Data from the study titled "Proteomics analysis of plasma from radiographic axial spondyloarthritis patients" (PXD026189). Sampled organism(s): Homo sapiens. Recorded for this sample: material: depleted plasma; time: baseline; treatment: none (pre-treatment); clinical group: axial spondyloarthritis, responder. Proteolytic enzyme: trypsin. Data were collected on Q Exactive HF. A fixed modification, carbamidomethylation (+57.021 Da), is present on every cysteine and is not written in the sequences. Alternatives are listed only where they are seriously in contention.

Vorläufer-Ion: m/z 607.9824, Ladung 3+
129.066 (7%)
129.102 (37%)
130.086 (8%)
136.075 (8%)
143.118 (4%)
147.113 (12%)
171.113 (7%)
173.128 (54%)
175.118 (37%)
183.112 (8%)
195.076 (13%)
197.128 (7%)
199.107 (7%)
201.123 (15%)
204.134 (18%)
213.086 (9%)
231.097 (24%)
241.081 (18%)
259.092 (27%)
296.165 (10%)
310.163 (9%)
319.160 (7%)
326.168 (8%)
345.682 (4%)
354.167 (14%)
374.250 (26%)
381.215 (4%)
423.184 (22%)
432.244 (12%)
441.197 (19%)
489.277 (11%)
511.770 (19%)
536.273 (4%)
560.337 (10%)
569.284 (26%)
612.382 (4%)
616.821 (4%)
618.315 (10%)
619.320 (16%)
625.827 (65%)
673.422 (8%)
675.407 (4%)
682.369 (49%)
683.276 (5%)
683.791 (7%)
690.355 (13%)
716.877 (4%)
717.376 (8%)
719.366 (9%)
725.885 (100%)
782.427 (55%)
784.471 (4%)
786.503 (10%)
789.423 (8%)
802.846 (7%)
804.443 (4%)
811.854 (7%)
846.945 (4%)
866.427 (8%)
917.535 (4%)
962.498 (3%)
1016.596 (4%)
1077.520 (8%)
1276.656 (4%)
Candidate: EQ(deam)LSLLDRFTEDAKR
Match confidence: 99%
Could also be: none
Mods: deamidation on Q2; Elemental formula: C78H128N22O28; Precursor mass error: -0.8 ppm; Share of listed intensity explained: 64%; Organism: Homo sapiens; Residues the ladder does not order: A13-K14
Interpreted peaks:
y12++ 725.885
y10++ 625.827
y13++ 782.427
int LS-CO 173.128
y11++ 682.369
y1+ 175.118
b2+ 259.092
y9++ 569.284
y3+ 374.250
a2+ 231.097
b4-H2O+ 441.197
y8++ 511.770
b2-H2O+ 241.081
int LS 201.123
b3-H2O+ 354.167
y4+ 489.277
y5+ 618.315
y6+ 719.366
y7+ 866.427
y12-NH3++ 717.376
int LS-H2O 183.112
y14++ 846.945
y12-H2O++ 716.877
y10-H2O++ 616.821